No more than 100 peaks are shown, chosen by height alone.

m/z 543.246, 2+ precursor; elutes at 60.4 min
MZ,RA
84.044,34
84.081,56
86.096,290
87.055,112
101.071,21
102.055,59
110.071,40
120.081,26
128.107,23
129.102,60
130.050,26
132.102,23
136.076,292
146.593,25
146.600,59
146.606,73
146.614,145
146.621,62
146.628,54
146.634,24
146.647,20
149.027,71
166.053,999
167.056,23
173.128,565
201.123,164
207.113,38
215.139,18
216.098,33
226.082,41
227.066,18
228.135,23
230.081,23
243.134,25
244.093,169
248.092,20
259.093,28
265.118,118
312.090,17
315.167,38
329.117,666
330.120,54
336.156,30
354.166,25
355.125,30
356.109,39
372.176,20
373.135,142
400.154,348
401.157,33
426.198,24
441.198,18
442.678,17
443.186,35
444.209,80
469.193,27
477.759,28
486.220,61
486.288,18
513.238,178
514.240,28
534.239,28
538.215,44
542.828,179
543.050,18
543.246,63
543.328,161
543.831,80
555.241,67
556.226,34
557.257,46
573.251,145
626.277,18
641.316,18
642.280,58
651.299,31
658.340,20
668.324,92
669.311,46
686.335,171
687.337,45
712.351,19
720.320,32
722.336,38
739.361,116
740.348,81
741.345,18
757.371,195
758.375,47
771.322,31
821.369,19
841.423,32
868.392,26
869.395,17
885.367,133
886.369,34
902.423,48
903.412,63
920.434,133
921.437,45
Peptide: SLNEELAYM(+15.99) [99%]
Mods: oxidation on M9
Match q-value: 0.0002
Order not fixed by the main ion series: S1-L2
Fragment assignments: y1 (166.053), y2 (329.117), y3 (400.154), y4 (513.238), y5 (642.280), y6 (771.322), y7 (885.367), b2 (201.123), b3 (315.167), b4 (444.209), b5 (573.251), b6 (686.335), b7 (757.371), b8 (920.434), y2-64 (265.118), y3-64 (336.156), y7-64 (821.369), b4-18 (426.198), b5-18 (555.241), b5-17 (556.226), b6-18 (668.324), b6-17 (669.311), b7-18 (739.361), b7-17 (740.348), b8-18 (902.423), b8-17 (903.412), a2 (173.128), a6 (658.340), precursor-18^2 (534.239), precursor^2 (543.246), internal EL-28 (215.139), internal NE-28 (216.098), internal NE-18 (226.082), internal LN (228.135), internal EL (243.134), internal NE (244.093), internal EE (259.093), internal EEL-18 (354.166), internal NEE-18 (355.125), internal EEL (372.176), internal NEE (373.135), internal LNEE (486.220), imm. E-18 (84.044), imm. L/I (86.096), imm. N (87.055), imm. E (102.055), imm. Y (136.076), y1+i (167.056), y2+i (330.120), y3+i (401.157), y4+i (514.240), b6+i (687.337), b7+i (758.375), y7+i (886.369), b8+i (921.437)

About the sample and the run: Organism: Homo sapiens. Sample details: run type: fraction series; strain: SK-N-MC expressing HLA-A*02:01; material: cells; health: Ewing sarcoma; treatment: interferon gamma; dose: 100 IU/mL; time: 24 h; extract: HLA class I peptides (bb7.2 immunoprecipitation); fraction: 2. The peptides were measured without protease digestion. Instrument: Orbitrap Fusion, HCD.